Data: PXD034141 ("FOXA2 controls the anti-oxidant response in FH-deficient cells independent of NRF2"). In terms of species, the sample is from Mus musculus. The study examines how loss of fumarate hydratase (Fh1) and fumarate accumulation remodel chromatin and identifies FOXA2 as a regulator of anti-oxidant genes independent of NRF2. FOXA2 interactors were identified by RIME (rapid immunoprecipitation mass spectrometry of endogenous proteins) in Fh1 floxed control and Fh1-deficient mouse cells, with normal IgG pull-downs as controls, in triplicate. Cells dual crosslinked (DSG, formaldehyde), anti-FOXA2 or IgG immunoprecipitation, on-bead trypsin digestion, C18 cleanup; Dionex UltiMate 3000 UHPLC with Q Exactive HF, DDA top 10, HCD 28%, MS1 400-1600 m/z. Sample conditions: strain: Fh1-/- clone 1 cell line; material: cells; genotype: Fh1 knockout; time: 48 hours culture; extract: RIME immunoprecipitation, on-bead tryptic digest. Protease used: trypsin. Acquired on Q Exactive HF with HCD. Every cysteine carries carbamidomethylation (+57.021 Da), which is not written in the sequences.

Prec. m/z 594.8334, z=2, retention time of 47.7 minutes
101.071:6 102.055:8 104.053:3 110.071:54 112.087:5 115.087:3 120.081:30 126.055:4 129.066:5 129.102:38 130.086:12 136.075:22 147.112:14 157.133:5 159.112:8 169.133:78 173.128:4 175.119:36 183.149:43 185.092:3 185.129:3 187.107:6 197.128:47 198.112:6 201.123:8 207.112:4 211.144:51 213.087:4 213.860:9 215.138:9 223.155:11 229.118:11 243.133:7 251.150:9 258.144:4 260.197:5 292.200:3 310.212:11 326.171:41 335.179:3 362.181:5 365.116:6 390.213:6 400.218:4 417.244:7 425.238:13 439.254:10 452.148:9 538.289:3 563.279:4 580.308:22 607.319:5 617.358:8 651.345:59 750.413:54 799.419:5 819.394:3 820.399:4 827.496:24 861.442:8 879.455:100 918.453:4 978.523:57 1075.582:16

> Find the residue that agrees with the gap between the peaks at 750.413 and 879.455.
Difference 129.042, in line with glutamate (E) (residue mass 129.043).

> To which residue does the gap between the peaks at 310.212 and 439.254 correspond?
The interval measures 129.042 and matches glutamate (E), residue mass 129.043.

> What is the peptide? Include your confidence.
LPVEVAYK[+114.0317]R
Match confidence: 0.90
Next best: none in contention

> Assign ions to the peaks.
y6 (879.455), internal PV-CO (169.133), y4 (651.345), y7 (978.523), y5 (750.413), b2 (211.144), internal PV (197.128), a2 (183.149), internal PVE (326.171), y1 (175.119), Y immonium (136.075), y3 (580.308), y8 (1075.582), internal PVEV (425.238), b3 (310.212), internal VE (229.118), b4 (439.254), E immonium (102.055), y6-H2O (861.442), internal VE-CO (201.123), y2 (417.244), R-NH3 immonium (112.087), y2-NH3 (400.218), y3-NH3 (563.279), b3-H2O (292.200), y8++ (538.289)

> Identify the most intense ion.
m/z 879.455 is due to y6, that is, the last 6 residues (EVAYKR), charge 1+.

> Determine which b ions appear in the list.
b2, b3 and b4.

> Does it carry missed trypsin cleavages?
No site was missed.

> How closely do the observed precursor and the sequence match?
Calc. m/z 594.8348, error -2.3 ppm.